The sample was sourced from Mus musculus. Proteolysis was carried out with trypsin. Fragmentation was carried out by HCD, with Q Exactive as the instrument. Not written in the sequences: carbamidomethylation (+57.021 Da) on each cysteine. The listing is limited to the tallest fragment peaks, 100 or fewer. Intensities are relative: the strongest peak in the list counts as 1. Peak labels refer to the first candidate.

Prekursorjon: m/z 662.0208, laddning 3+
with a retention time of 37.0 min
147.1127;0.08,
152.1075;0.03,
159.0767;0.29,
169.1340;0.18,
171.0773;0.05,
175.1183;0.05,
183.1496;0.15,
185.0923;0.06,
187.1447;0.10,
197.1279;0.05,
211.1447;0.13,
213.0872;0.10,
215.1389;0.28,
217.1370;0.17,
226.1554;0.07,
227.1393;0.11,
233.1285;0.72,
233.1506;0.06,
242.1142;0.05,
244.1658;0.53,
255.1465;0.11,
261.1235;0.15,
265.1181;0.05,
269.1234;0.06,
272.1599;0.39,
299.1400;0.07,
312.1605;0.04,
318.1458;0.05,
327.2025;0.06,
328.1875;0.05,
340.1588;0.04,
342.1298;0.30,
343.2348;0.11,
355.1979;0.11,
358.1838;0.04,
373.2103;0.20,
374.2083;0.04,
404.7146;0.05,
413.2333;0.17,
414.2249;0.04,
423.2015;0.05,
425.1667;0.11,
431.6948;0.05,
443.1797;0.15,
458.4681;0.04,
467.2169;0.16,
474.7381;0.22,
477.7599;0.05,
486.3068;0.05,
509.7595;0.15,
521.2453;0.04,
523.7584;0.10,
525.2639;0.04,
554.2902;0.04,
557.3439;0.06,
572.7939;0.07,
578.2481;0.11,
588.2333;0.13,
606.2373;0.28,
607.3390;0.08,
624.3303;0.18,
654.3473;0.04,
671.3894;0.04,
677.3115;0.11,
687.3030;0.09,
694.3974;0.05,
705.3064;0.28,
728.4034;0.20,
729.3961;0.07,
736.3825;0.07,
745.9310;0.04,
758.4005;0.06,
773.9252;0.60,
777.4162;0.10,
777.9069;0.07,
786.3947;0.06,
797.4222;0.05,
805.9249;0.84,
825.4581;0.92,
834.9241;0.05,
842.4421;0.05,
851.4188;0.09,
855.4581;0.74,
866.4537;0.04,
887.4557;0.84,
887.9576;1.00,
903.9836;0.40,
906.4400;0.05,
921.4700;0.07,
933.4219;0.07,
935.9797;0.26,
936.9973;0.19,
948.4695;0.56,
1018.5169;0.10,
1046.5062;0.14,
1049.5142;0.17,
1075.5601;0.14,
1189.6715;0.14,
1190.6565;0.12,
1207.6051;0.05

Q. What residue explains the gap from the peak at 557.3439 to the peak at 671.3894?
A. With a residue mass of 114.0429, asparagine (N) matches the gap of 114.0455.

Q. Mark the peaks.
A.
175.12,y1+ +R
486.31,y4+ +TIP
557.34,y5+ +A
671.39,y6+ +N
728.40,y7+ +G
825.46,y8+ +P
413.23,y8++
777.42,y15++
805.92,y16++ +G
887.46,y17++ +Y
935.98,y18++ +P
211.14,b2+ +IP
374.21,b3+ +Y
1046.51,b10+
523.76,b10++
255.15,y2-NH3+
404.71,y8-NH3++
1189.67,y12-CH4SO+
773.93,y16-CH4SO++
797.42,y16-NH3++
855.46,y17-CH4SO++
903.98,y18-CH4SO++
183.15,a2+
1018.52,a10+
269.12,int(PGN)
318.15,int(PYG)
340.16,int(PGNA)
358.18,int(GGSR)
554.29,int(PGNATI)
887.96,y17++ isotope

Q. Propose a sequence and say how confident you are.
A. IPYGGSRPM(ox)AIPGNATIPR
Certainty: confident

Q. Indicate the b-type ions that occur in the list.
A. b2, b3 and b10.